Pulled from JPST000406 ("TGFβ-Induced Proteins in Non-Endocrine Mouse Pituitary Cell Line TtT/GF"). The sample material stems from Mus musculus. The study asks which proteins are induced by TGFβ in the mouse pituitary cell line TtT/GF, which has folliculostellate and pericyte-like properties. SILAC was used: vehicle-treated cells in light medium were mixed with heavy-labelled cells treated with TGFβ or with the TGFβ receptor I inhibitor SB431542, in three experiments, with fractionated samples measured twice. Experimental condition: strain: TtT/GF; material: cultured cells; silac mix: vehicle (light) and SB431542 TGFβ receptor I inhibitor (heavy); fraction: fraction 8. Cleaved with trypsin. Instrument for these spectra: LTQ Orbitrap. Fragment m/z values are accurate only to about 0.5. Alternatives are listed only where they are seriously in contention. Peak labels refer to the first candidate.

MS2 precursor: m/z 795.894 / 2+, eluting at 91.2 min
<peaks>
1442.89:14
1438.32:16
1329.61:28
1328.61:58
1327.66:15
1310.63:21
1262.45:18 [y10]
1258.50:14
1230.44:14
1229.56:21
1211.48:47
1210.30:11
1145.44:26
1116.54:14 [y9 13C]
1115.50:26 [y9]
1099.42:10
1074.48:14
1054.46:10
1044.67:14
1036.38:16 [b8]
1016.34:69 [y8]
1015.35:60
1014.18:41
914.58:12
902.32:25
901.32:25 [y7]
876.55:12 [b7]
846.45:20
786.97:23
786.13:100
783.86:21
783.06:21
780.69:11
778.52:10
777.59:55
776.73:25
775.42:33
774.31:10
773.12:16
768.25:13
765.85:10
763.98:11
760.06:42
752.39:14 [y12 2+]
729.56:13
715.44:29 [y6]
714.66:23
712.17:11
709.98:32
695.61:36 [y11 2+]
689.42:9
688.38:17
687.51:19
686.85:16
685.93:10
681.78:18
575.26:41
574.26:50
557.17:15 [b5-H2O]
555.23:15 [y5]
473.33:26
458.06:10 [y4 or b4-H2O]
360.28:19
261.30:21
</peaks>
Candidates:
1) SIQFVDWC(cam)PTGFK(+6)	near certain, 99%
PTMs: carbamidomethylation on C8 and a heavy SILAC label on K13 | Share of listed intensity explained: 20% | Stretches of unproven order: P9-K13